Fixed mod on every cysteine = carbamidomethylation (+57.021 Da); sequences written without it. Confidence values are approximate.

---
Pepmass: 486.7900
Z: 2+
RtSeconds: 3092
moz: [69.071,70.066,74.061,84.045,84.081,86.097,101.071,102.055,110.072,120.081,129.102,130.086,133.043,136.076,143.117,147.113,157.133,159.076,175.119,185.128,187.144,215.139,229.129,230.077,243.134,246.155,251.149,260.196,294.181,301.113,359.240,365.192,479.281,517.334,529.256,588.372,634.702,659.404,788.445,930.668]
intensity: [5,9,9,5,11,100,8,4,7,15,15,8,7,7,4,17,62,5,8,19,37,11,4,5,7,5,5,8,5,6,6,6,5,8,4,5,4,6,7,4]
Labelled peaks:
86.097: imm. L/I
157.133: a2
185.128: b2
147.113: y1
129.102: y1-H2O
215.139: int IE-CO
84.081: imm. K-NH3
260.196: y2
130.086: y1-NH3
517.334: y5
788.445: y8
243.134: int IE
659.404: y7
84.045: imm. E-H2O
588.372: y6
159.076: int AS
102.055: imm. E
Peptide call: AIEAASGLIK (99%)
PTMs: none; Precursor mass error: +0.3 ppm; Share of listed intensity explained: 63%; Backbone bonds with an ion: 6 of 9; Measured neutral mass: 971.565 Da; Order not shown by the fragments: A1-I2, S6-L8

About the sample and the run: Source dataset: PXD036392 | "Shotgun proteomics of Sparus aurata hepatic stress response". The sample was sourced from Sparus aurata. Recorded for this sample: material: liver; trial: net handling; time: 45 days. Digestion of the proteins employed trypsin. Data were collected on Q Exactive.